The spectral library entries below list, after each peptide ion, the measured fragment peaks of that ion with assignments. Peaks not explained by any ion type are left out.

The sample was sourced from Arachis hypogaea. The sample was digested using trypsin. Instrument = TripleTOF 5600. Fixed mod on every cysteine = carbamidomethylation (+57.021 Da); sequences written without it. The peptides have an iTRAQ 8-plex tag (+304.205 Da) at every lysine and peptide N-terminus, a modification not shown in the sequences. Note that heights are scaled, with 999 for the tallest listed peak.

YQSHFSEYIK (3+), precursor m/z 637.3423
1. 110.072 : 999 = imm. H
2. 136.076 : 294 = imm. Y
3. 305.214 : 244 = whole tag
4. 440.279 : 159 = a1
5. 451.319 : 644 = y1
6. 468.273 : 470 = b1
7. 564.398 : 220 = y2
8. 596.329 : 365 = b2
9. 655.372 : 121 = a3
10. 665.362 : 179 = b3-H2O
11. 683.362 : 732 = b3
12. 727.467 : 193 = y3
13. 802.416 : 178 = b4-H2O
14. 820.422 : 312 = b4
15. 943.549 : 128 = y5
16. 967.492 : 128 = b5
17. 1036.505 : 157 = b6-H2O
18. 1165.549 : 99 = b7-H2O
19. 1183.583 : 94 = b7
20. 1346.635 : 99 = b8
Posterior probability: 0.99